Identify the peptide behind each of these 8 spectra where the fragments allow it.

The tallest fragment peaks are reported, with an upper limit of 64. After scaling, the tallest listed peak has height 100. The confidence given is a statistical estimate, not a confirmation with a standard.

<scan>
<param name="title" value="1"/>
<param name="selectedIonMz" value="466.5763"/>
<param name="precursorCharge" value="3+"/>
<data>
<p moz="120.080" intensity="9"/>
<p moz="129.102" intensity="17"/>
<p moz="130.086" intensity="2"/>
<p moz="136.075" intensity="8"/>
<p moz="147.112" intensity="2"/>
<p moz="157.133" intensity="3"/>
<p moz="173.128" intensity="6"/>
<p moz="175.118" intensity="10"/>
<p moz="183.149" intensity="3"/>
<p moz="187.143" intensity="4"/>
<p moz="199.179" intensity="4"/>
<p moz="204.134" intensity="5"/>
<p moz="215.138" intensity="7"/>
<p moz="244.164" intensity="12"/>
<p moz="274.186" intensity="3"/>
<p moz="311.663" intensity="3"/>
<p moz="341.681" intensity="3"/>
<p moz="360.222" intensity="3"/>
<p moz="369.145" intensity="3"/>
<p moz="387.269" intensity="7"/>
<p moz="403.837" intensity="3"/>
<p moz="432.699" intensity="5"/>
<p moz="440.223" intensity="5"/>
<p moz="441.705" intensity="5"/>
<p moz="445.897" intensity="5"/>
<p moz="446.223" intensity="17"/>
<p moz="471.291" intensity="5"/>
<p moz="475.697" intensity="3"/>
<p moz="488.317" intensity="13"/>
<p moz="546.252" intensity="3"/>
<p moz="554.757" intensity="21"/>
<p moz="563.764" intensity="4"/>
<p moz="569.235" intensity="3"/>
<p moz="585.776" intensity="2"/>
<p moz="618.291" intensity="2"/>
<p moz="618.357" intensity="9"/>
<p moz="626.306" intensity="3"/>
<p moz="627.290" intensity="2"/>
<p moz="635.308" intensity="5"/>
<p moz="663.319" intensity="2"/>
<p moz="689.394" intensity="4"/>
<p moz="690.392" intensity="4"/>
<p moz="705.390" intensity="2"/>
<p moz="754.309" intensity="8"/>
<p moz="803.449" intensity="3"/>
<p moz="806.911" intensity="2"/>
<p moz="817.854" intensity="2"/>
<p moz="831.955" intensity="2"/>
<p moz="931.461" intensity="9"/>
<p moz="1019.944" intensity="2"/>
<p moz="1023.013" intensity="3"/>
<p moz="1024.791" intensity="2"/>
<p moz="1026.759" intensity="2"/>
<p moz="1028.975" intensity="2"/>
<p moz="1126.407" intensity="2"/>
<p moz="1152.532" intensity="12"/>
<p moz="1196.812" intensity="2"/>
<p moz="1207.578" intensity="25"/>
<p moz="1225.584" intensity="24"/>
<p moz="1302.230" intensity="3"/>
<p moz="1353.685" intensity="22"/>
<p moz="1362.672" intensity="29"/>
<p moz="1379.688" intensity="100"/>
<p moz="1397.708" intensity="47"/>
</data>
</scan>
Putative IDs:
* KVEMLDGVTIVR + a calcium ion in place of two protons (+37.947 Da) (site open) (prob. 0.40)
* something else (prob. 0.60)
Measured neutral mass: 1396.707 Da
Assigned peaks: 1397.71 precursor+; 488.32 y(4)+; 1152.53 y(10)-H2O+; 175.12 y(1)+; 754.31 b(6)+; 387.27 y(3)+; 471.29 y(4)-NH3+; 635.31 y(11)++; 626.31 y(11)-H2O++; 369.15 b(6)-NH3++; 274.19 y(2)+; 585.78 y(10)++

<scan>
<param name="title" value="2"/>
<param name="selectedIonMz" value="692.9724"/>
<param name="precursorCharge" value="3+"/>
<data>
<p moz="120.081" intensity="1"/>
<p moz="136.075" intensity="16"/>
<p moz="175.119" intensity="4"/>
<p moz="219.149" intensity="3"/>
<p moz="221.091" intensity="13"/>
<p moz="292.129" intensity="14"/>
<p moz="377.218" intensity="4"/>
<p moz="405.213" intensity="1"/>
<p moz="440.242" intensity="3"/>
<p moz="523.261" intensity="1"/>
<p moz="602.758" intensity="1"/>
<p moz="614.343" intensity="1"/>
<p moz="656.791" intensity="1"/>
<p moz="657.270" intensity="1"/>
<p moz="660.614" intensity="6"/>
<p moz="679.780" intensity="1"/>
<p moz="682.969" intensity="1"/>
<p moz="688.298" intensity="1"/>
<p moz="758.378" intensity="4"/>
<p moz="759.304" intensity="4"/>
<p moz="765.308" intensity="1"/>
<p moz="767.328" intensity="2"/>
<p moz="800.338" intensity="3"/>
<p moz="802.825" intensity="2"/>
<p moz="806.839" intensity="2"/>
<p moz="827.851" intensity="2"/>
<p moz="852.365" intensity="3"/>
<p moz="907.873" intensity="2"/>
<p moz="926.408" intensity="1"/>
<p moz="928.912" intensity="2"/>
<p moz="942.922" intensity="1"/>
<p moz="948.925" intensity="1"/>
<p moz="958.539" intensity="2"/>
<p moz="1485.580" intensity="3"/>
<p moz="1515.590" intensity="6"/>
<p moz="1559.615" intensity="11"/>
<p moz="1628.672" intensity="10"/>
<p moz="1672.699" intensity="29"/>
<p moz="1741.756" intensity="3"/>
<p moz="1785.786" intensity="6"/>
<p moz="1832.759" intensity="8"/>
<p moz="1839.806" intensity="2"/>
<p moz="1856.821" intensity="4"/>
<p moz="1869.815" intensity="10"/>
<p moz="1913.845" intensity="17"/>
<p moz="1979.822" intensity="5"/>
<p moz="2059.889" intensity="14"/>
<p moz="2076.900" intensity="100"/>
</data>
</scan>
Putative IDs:
* YGAIIGDFNGWSPTENAAR plus a calcium ion in place of two protons (+37.947 Da), site not determined (prob. 0.40)
* something else (prob. 0.60)
Measured neutral mass: 2075.895 Da
Assigned peaks: 2076.90 precursor+; 1672.70 y(15)+; 1913.85 y(18)+; 136.08 imm Y; 292.13 b(3)+; 221.09 b(2)+; 1559.62 y(14)+; 1628.67 b(15)-H2O+; 1785.79 y(16)+; 377.22 a(4)+; 758.38 y(7)+; 1856.82 y(17)+; 175.12 y(1)+; 1485.58 y(13)-NH3+; 1839.81 y(17)-NH3+; 827.85 y(15)-H2O++; 928.91 y(17)++; 120.08 imm F; 405.21 b(4)+

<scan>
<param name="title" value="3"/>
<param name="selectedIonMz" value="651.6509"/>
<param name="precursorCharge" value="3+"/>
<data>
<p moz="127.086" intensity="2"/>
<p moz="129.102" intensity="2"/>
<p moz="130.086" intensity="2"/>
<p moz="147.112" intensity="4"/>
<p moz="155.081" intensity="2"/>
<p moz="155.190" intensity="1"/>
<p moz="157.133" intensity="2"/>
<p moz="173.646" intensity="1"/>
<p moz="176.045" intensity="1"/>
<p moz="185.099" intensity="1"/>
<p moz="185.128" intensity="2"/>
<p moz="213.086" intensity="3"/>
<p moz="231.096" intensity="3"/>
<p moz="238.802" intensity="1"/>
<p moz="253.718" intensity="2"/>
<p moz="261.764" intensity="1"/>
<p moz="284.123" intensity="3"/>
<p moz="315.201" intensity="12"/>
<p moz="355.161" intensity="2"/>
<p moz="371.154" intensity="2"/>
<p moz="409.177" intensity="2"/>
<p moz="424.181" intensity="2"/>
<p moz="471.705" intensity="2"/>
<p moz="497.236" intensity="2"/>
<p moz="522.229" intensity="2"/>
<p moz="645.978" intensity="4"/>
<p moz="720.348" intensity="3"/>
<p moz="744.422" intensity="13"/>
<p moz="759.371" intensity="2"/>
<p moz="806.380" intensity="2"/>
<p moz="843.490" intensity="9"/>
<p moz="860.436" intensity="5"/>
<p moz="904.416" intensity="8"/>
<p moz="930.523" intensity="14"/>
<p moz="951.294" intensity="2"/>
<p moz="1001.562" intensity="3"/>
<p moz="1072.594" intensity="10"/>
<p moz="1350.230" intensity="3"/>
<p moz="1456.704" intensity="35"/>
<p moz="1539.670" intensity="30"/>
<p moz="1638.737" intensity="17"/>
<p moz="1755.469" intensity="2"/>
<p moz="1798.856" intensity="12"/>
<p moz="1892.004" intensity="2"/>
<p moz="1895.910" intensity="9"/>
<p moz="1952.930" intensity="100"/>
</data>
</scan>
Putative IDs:
* GPGGDIPAAAPPAQTAEVPAK with a calcium ion in place of two protons (+37.947 Da); the site is not settled (prob. 0.30)
* something else (prob. 0.70)
Measured neutral mass: 1951.931 Da
Assigned peaks: 1952.93 precursor+; 1456.70 y(15)+; 1539.67 b(17)+; 1638.74 b(18)+; 1798.86 y(19)+; 315.20 y(3)+; 1895.91 y(20)+; 645.98 precursor-NH3+++; 147.11 y(1)+; 720.35 y(15)-NH3++; 129.10 y(1)-H2O+; 155.08 b(2)+; 127.09 a(2)+; 497.24 b(6)+; 130.09 y(1)-NH3+

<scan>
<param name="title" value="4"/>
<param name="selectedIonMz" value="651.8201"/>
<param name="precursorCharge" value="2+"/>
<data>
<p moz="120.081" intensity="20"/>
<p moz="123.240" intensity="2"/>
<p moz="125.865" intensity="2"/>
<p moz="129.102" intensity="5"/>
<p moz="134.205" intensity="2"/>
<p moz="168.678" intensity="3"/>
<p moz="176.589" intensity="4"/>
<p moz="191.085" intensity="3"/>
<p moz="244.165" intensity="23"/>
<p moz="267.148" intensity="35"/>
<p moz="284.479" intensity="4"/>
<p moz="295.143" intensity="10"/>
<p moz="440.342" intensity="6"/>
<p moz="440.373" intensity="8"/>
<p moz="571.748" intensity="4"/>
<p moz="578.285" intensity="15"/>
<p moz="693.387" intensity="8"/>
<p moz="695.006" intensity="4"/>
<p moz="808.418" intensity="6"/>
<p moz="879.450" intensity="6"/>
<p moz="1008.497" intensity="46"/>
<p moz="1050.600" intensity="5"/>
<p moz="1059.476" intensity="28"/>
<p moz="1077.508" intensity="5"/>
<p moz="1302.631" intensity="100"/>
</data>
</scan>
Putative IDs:
* FFEADSLLNPK, carrying a sodium ion in place of a proton (+21.982 Da) at an undetermined site (prob. 0.90)
Species: Arabidopsis thaliana
Measured neutral mass: 1301.626 Da
Assigned peaks: 1302.63 precursor+; 1008.50 y(9)+; 267.15 a(2)+; 1059.48 b(9)+; 244.17 y(2)+; 120.08 imm F; 578.29 y(10)++; 295.14 b(2)+; 879.45 y(8)+; 808.42 y(7)+; 129.10 y(1)-H2O+

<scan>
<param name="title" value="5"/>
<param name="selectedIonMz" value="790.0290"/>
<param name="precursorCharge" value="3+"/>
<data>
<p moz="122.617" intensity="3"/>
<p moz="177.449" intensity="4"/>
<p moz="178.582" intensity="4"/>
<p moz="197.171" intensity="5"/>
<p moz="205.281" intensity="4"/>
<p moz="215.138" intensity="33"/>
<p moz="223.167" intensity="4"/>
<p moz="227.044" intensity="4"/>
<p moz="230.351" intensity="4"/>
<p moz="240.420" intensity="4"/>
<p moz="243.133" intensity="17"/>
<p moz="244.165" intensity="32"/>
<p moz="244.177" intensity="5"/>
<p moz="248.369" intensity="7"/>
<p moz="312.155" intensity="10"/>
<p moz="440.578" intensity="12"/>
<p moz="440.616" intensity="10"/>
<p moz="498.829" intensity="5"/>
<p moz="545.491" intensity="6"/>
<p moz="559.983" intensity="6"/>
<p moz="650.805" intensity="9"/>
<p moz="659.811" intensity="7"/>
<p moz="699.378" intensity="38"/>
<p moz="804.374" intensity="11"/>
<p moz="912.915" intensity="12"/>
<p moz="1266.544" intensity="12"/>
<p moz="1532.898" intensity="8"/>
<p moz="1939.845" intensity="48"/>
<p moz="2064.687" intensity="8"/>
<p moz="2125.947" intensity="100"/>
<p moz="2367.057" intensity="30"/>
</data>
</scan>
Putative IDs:
* LESVDTSAVEPEVVAAESGSEPK, carrying a calcium ion in place of two protons (+37.947 Da) at an undetermined site (prob. 0.40)
* something else (prob. 0.60)
Measured neutral mass: 2367.065 Da
Assigned peaks: 2125.95 y(21)+; 1939.85 y(19)+; 215.14 a(2)+; 244.17 y(2)+; 243.13 b(2)+; 912.92 y(18)++; 804.37 y(8)+; 312.16 b(3)-H2O+

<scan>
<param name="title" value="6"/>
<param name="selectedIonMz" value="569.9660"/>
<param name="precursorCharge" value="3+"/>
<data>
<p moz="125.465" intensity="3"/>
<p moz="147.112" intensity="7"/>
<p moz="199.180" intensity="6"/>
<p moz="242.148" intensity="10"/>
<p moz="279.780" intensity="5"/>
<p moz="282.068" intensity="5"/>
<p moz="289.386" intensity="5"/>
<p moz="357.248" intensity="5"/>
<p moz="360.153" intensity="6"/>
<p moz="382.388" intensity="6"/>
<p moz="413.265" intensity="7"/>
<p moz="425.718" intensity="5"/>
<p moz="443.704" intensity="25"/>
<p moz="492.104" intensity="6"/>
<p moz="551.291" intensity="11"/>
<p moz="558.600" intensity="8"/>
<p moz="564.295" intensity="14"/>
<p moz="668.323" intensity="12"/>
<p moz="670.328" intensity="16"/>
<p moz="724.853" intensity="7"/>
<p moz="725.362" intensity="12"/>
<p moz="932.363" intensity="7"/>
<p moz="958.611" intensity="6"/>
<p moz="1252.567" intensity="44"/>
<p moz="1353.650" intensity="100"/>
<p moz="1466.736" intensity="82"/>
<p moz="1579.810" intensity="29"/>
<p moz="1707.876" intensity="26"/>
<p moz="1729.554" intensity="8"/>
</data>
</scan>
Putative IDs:
* GAIIGDTIVSGTEVPIK with a calcium ion in place of two protons (+37.947 Da) (unlocalised) (prob. 0.40)
* something else (prob. 0.60)
Measured neutral mass: 1706.876 Da
Assigned peaks: 1353.65 y(13)+; 1466.74 y(14)+; 1252.57 b(13)+; 1579.81 y(15)+; 1707.88 precursor+; 668.32 y(13)-H2O++; 725.36 y(14)-NH3++; 242.15 b(3)+; 147.11 y(1)+; 357.25 y(3)+

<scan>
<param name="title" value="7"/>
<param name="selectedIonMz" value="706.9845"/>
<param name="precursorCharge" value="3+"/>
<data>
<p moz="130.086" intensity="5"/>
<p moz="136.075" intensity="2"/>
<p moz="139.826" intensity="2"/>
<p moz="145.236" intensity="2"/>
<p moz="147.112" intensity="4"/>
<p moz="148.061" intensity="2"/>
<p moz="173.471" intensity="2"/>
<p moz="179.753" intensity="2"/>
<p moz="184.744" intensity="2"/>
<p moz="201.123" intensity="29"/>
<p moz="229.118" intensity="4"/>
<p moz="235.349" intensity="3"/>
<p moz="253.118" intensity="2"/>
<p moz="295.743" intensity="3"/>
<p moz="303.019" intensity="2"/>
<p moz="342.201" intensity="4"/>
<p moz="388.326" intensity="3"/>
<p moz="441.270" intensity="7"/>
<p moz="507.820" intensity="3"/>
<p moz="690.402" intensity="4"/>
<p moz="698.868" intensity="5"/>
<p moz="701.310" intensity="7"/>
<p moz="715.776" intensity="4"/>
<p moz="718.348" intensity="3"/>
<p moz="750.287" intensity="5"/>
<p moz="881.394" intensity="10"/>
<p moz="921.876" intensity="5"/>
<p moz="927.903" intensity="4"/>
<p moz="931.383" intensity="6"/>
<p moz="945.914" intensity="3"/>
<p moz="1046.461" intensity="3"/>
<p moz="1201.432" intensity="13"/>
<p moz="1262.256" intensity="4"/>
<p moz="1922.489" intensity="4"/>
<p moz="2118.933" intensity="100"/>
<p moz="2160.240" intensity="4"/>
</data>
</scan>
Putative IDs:
* DIETAGFQEGDEVSLETLK with a calcium ion in place of two protons (+37.947 Da); the site is not settled (prob. 0.40)
* something else (prob. 0.60)
Measured neutral mass: 2117.932 Da
Assigned peaks: 2118.93 precursor+; 201.12 a(2)+; 1201.43 b(11)+; 881.39 y(16)++; 701.31 precursor-NH3+++; 130.09 y(1)-NH3+; 147.11 y(1)+; 229.12 b(2)+; 690.40 y(6)+; 945.91 y(17)++

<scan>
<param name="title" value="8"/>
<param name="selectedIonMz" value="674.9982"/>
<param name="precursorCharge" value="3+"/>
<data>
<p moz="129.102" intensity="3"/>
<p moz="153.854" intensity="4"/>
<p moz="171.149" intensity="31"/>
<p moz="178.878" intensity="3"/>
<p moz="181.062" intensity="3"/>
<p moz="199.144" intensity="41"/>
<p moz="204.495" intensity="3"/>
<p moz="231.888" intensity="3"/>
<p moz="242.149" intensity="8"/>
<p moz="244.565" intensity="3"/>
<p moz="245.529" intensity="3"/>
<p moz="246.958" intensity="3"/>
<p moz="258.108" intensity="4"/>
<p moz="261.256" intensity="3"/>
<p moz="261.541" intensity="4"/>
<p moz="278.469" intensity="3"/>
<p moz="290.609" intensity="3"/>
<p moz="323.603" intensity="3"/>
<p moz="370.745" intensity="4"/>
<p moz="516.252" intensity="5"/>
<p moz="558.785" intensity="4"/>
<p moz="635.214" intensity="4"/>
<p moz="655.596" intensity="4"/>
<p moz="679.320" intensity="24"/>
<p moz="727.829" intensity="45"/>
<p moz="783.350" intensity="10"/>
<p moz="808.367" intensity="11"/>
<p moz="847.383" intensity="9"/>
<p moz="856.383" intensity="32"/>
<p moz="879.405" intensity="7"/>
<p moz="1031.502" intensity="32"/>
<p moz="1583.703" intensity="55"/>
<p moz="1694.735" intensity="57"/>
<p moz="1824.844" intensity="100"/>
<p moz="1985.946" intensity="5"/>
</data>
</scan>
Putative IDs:
* VVIQEPVEDLAESSQTEK with a sodium ion in place of a proton (+21.982 Da); the site is not settled (prob. 0.40)
* something else (prob. 0.60)
Measured neutral mass: 2021.973 Da
Assigned peaks: 1824.84 y(16)+; 1694.74 y(15)-NH3+; 1583.70 y(14)+; 727.83 y(13)++; 199.14 b(2)+; 1031.50 b(9)+; 856.38 y(15)++; 171.15 a(2)+; 679.32 y(6)+; 808.37 y(7)+; 783.35 y(14)-H2O++; 847.38 y(15)-H2O++; 242.15 internal IQ; 879.41 y(8)+; 258.11 internal QE; 129.10 y(1)-H2O+

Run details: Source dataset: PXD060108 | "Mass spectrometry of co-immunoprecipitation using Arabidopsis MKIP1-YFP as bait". The sample originates from Arabidopsis thaliana. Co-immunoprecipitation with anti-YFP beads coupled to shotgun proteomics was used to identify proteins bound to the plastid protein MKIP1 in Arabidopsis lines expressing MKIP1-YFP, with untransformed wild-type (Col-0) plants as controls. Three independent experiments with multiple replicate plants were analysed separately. The peptides result from digestion with trypsin. Instrument: Q Exactive. Charge deconvolution was applied to those fragments whose charge was readable.